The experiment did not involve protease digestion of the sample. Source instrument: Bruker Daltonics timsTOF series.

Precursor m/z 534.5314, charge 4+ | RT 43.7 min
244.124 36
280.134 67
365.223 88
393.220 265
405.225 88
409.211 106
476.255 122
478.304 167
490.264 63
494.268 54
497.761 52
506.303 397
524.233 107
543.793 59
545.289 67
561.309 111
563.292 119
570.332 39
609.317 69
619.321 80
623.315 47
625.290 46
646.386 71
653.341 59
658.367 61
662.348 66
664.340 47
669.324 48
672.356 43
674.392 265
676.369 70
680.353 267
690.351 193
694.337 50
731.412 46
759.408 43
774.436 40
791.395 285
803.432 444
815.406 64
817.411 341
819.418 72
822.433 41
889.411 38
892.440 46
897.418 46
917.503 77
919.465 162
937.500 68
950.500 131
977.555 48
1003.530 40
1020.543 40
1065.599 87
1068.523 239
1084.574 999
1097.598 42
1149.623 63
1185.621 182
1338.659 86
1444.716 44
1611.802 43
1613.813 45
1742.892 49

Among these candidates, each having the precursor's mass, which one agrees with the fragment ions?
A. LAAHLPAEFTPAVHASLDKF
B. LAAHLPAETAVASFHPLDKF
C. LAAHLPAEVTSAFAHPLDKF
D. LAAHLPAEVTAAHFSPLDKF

A. The number of matched b and y ions is 13 for A, 10 for B, 11 for C and 10 for D.

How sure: high, 99%
Annotation: 244.124 [internal DK] | 280.134 [internal AAH] | 365.223 [a4] | 393.220 [b4] | 405.225 [internal PAVH] | 409.211 [internal HASL] | 476.255 [internal PAVHA] | 478.304 [a5] | 506.303 [b5] | 563.292 [internal PAVHAS] | 609.317 [y5] | 662.348 [y6-18] | 674.392 [b7] | 680.353 [y6] | 803.432 [b8] | 815.406 [y15^2] | 817.411 [y7] | 950.500 [b9] | 1084.574 [y10] | 1185.621 [y11] | 1611.802 [y15-18] | 1613.813 [b16] | 1742.892 [y16]